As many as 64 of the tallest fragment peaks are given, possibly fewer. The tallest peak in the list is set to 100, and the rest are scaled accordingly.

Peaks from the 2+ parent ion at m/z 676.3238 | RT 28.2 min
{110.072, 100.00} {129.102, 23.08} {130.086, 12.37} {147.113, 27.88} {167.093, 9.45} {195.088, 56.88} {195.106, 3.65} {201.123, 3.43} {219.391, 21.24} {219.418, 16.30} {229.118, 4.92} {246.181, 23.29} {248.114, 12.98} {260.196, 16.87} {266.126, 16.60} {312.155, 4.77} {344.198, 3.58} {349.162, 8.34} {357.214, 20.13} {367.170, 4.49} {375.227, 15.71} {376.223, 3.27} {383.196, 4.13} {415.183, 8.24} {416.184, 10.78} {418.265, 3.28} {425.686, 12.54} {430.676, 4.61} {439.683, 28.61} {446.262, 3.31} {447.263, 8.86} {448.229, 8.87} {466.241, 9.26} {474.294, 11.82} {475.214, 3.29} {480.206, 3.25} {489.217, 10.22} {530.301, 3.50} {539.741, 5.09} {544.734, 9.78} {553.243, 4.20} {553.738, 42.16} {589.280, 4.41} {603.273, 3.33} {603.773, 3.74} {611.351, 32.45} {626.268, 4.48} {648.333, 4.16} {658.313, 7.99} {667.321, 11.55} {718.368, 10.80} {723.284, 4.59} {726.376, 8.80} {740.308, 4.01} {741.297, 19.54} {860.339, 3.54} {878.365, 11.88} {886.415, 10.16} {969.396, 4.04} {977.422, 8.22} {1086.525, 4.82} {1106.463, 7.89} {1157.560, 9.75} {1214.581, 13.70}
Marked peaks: 110.072 [Imm-H] | 129.102 [y1-H2O] | 130.086 [y1-NH3] | 147.113 [y1] | 167.093 [a2] | 195.088 [b2] | 201.123 [int. TV] | 229.118 [int. VE] | 246.181 [y2] | 248.114 [b3-H2O] | 266.126 [b3] | 349.162 [b4-H2O] | 357.214 [y3-H2O] | 367.170 [b4] | 375.227 [y3] | 430.676 [b8-H2O(2+)] | 439.683 [b8(2+)] | 448.229 [b5-H2O] | 466.241 [b5] | 474.294 [y4] | 480.206 [b9-H2O(2+)] | 489.217 [b9(2+)] | 544.734 [b10-H2O(2+)] | 553.738 [b10(2+)] | 603.273 [b11(2+)] | 603.773 [b11(2+) M+1] | 611.351 [y5] | 626.268 [b6] | 667.321 [precursor-H2O(2+)] | 723.284 [b7-H2O] | 726.376 [y6] | 741.297 [b7] | 860.339 [b8-H2O] | 878.365 [b8] | 886.415 [y7] | 977.422 [b9] | 1086.525 [y9] | 1106.463 [b10] | 1157.560 [y10] | 1214.581 [y11]
Possible peptides:
1) HGATVC(cam)N(deam)HVEVK	99%
Mods: carbamidomethylation on C6 and deamidation on N7; Molecular formula: C56H90N18O19S; Calculated mass: 1350.6350 Da; Precursor mass error: -1.5 ppm; Intensity explained: 78%; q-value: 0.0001; Protein: Glycerol-3-phosphate dehydrogenase (Gpo1, Q7K569); Measured neutral mass: 1350.633 Da; Order not shown by the fragments: none

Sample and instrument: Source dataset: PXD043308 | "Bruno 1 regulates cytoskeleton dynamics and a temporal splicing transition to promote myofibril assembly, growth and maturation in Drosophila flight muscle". The sample originates from Drosophila melanogaster. Experimental condition: material: flight muscle. For digestion, trypsin was used. Tandem mass spectra were obtained on Q Exactive HF by means of HCD fragmentation.